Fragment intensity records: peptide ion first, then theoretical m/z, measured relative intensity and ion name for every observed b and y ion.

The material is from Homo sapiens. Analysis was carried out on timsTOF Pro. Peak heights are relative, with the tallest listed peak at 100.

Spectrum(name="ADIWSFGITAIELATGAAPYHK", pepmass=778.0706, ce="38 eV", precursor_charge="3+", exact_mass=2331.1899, Mz=[284.172, 300.155, 447.235, 458.238, 486.235, 514.780, 544.288, 573.267, 579.301, 615.325, 686.362, 720.335, 721.886, 743.383, 777.357, 778.428, 806.938, 844.431, 880.473, 890.441, 915.468, 923.989, 991.488, 1017.028, 1028.552, 1073.570, 1157.595, 1175.609, 1270.679, 1341.716, 1442.764], relInt=[53, 58, 55, 15, 46, 33, 99, 29, 52, 41, 45, 39, 56, 48, 37, 33, 39, 99, 35, 26, 47, 29, 19, 100, 50, 16, 94, 39, 34, 23, 12], ann=["y2+", "b3+", "y3+", "y9++", "b4+", "y10++", "y4+", "b5+", "y11++", "y5+", "y6+", "b6+", "y14++", "y7+", "b7+", "y15++", "y16++", "y8+", "y17++", "b8+", "y9+", "y18++", "b9+", "y19++", "y10+", "y20++", "y11+", "b11+", "y12+", "y13+", "y14+"])

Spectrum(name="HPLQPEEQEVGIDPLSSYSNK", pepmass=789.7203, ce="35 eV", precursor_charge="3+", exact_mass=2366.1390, Mz=[348.203, 416.203, 448.230, 476.262, 480.233, 544.754, 590.796, 594.288, 598.283, 622.799, 685.315, 702.357, 798.399, 831.400, 895.452, 959.458, 1010.479, 1010.487, 1088.501, 1123.563, 1180.584, 1187.569, 1244.591, 1279.653, 1472.702], relInt=[46, 49, 90, 62, 52, 100, 27, 52, 37, 62, 33, 80, 32, 78, 86, 27, 37, 28, 11, 67, 39, 40, 33, 35, 24], ann=["b3+", "b7++", "y8++", "b4+", "b8++", "b9++", "y11++", "b10++", "y5+", "b11++", "y6+", "b6+", "y7+", "b7+", "y8+", "b8+", "y9+", "b18++", "b9+", "y10+", "y11+", "b10+", "b11+", "y12+", "b13+"])

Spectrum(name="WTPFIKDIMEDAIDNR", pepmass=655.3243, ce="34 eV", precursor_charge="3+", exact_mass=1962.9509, Mz=[289.162, 404.189, 517.273, 588.310, 703.337, 716.859, 832.380, 838.919, 963.420, 1001.545, 1076.504, 1191.531], relInt=[98, 80, 38, 72, 34, 88, 43, 100, 31, 8, 85, 56], ann=["y2+", "y3+", "y4+", "y5+", "y6+", "y12++", "y7+", "y14++", "y8+", "b8+", "y9+", "y10+"])

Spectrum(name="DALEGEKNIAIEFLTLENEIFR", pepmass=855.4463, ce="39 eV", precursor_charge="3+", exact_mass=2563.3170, Mz=[300.155, 322.187, 435.271, 521.264, 642.328, 678.357, 743.357, 807.400, 822.928, 857.400, 920.484, 970.484, 1021.531, 1041.521, 1543.800], relInt=[74, 90, 67, 98, 16, 100, 40, 29, 41, 45, 43, 48, 56, 7, 45], ann=["b3+", "y2+", "y3+", "b10++", "b12++", "y5+", "b7+", "y6+", "b15++", "b8+", "y7+", "b9+", "y8+", "b10+", "b14+"])

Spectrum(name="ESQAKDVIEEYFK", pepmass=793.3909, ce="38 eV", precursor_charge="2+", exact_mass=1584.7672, Mz=[294.181, 457.245, 586.287, 659.299, 715.330, 758.368, 828.414, 927.482, 1042.509, 1129.537, 1241.641], relInt=[100, 67, 77, 78, 44, 52, 89, 65, 61, 79, 52], ann=["y2+", "y3+", "y4+", "b6+", "y5+", "b7+", "y6+", "y7+", "y8+", "b10+", "y10+"])

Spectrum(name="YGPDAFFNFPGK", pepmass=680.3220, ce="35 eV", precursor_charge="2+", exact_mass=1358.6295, Mz=[301.187, 433.172, 448.255, 504.209, 562.298, 709.367, 798.346, 856.435, 927.472, 1042.499, 1059.457, 1139.552, 1196.573], relInt=[40, 100, 51, 20, 75, 95, 37, 61, 44, 48, 54, 46, 31], ann=["y3+", "b4+", "y4+", "b5+", "y5+", "y6+", "b7+", "y7+", "y8+", "y9+", "b9+", "y10+", "y11+"])

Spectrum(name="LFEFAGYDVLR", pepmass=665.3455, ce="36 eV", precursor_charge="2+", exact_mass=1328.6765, Mz=[261.160, 288.203, 387.271, 390.202, 502.298, 537.271, 608.308, 665.362, 722.383, 793.420, 940.489, 1069.531, 1216.600], relInt=[12, 9, 31, 33, 19, 15, 14, 31, 100, 63, 20, 25, 2], ann=["b2+", "y2+", "y3+", "b3+", "y4+", "b4+", "b5+", "y5+", "y6+", "y7+", "y8+", "y9+", "y10+"])

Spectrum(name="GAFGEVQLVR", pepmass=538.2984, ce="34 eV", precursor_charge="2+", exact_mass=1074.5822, Mz=[274.187, 387.271, 462.198, 515.330, 614.398, 743.441, 800.462, 947.531], relInt=[52, 27, 25, 44, 48, 42, 100, 46], ann=["y2+", "y3+", "b5+", "y4+", "y5+", "y6+", "y7+", "y8+"])

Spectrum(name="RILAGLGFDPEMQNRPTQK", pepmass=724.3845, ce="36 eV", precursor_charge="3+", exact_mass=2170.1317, Mz=[436.241, 473.272, 511.335, 614.809, 624.419, 629.373, 681.441, 743.416, 828.509, 849.941, 871.474, 943.536, 1002.515, 1013.020, 1228.610], relInt=[71, 51, 20, 100, 38, 42, 26, 22, 52, 32, 32, 18, 27, 47, 5], ann=["y7++", "y4+", "b5+", "y10++", "b6+", "y5+", "b7+", "y6+", "b8+", "b15++", "y7+", "b9+", "y8+", "b18++", "y10+"])

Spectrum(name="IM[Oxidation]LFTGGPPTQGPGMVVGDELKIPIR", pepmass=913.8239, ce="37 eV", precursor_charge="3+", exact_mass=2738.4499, Mz=[374.211, 385.256, 498.340, 521.279, 622.327, 713.908, 736.370, 790.945, 954.025, 1031.062, 1059.572, 1110.096, 1183.630, 1240.172, 1580.883], relInt=[70, 60, 76, 73, 69, 79, 62, 67, 59, 100, 72, 64, 55, 59, 43], ann=["b3+", "y3+", "y4+", "b4+", "b5+", "y13++", "b7+", "y15++", "y18++", "y20++", "y21++", "y22++", "y23++", "y24++", "y15+"])

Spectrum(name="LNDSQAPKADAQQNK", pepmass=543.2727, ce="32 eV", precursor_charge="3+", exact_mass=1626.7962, Mz=[500.265, 588.310, 684.331, 700.842, 703.337, 741.353, 757.863, 774.374, 854.437, 902.469, 999.522], relInt=[100, 76, 85, 53, 21, 98, 88, 66, 58, 66, 89], ann=["y9++", "y5+", "b13++", "y13++", "y6+", "b14++", "y14++", "y7+", "b8+", "y8+", "y9+"])

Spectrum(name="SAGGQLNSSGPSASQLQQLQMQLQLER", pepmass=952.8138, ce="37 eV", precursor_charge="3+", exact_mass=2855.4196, Mz=[304.162, 417.246, 545.304, 579.819, 628.305, 658.388, 715.337, 764.419, 786.447, 802.369, 859.390, 907.483, 917.487, 1028.036, 1043.475, 1045.546, 1114.512, 1158.630, 1286.688], relInt=[100, 40, 83, 100, 72, 43, 29, 51, 48, 55, 67, 42, 40, 62, 54, 65, 63, 63, 8], ann=["y2+", "y3+", "y4+", "y9++", "b7+", "y5+", "b8+", "y12++", "y6+", "b9+", "b10+", "y15++", "y7+", "y18++", "b12+", "y8+", "b13+", "y9+", "y10+"])